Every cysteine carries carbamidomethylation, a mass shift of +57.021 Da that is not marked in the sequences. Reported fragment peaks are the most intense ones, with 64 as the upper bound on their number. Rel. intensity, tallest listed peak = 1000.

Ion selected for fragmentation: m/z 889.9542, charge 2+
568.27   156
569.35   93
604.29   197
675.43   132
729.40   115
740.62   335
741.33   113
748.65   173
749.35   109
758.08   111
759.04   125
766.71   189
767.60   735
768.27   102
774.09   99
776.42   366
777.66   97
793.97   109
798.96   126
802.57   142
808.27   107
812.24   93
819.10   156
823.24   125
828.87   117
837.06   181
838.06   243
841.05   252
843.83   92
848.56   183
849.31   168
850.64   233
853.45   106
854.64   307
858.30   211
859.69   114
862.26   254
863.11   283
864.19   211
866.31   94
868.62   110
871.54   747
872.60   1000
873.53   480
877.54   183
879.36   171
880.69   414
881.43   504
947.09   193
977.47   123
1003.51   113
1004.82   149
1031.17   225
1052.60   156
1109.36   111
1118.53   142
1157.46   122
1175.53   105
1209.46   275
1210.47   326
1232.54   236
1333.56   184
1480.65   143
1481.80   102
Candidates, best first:
* AAGVFTNNLDTANTLTR [0.99]
Elemental formula: C75H123N23O27
Calculated mass: 1777.8959 Da
Backbone bonds with an ion: 9 of 16
Measured neutral mass: 1777.894 Da
Termini: one end was not made by the enzyme
Peak assignments:
- y5+, 604.29
- y6+, 675.43
- y13++, 740.62
- y7+, 776.42
- y15++, 819.10
- y16++, 854.64
- precursor-H2O++, 880.69
- b10+, 1003.51
- y10+, 1118.53
- b12-H2O+, 1157.46
- b12+, 1175.53
- y11+, 1232.54
- y12+, 1333.56
- y13+, 1480.65
- y13+ M+1, 1481.80

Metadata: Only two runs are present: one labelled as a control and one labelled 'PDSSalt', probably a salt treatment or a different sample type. The proteins were cleaved with trypsin. For these spectra the fragmentation method was CID. Expect fragment mass errors of up to 0.5 m/z.